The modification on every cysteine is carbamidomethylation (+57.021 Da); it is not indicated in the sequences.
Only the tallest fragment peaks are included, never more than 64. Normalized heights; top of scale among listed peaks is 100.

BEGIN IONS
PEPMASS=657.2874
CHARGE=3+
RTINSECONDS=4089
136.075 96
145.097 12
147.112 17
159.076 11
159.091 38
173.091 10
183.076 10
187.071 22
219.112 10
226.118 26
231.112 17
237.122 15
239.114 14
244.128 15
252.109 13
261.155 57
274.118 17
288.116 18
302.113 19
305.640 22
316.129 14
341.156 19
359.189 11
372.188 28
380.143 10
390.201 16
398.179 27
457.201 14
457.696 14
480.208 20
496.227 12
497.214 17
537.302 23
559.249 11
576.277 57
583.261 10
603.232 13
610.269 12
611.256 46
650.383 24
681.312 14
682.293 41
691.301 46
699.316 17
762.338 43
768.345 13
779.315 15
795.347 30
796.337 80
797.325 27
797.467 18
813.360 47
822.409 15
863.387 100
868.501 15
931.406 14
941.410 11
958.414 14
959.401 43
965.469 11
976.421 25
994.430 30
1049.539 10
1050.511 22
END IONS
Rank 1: QFTHNANFM(ox)TADWENK
Confidence: near certain
Not ruled out: none
Mods: oxidation on M9 | Precursor error: -1.1 ppm | Backbone bonds with an ion: 9 of 15 | Precursor neutral mass: 1968.840 Da | Residues the ladder does not order: Q1-A6, F8-M9
Peak labels:
863.387 y7
796.337 b7-NH3
576.277 y4
261.155 y2
813.360 b7
691.301 y5
611.256 b5-NH3
762.338 y6
682.293 b6-NH3
159.091 imm W
795.347 b7-H2O
372.188 y3-H2O
398.179 b7-H2O 2+
187.071 int. AD
305.640 b5-H2O 2+
302.113 int. DW
341.156 b6-H2O 2+
288.116 int. TAD
497.214 b4-NH3
147.112 y1
699.316 b6
274.118 int. DW-CO
390.201 y3
244.128 y2-NH3
681.312 b6-H2O
239.114 int. TH
316.129 int. WE
252.109 int. HN
496.227 b4-H2O
145.097 int. TA-CO
610.269 b5-H2O
159.076 int. AD-CO
559.249 y4-NH3
173.091 int. TA

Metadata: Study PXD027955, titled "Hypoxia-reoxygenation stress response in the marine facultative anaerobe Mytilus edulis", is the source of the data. The specimen is from Mytilus edulis. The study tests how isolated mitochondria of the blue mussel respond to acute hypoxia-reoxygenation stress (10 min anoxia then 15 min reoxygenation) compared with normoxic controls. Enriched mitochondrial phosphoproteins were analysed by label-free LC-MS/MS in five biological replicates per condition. Recorded for this sample: material: digestive gland mitochondria; extract: phosphoprotein enrichment; treatment: hypoxia-reoxygenation (10 min anoxia, 15 min reoxygenation). enzyme=trypsin. The experiment used Q Exactive as its mass spectrometer.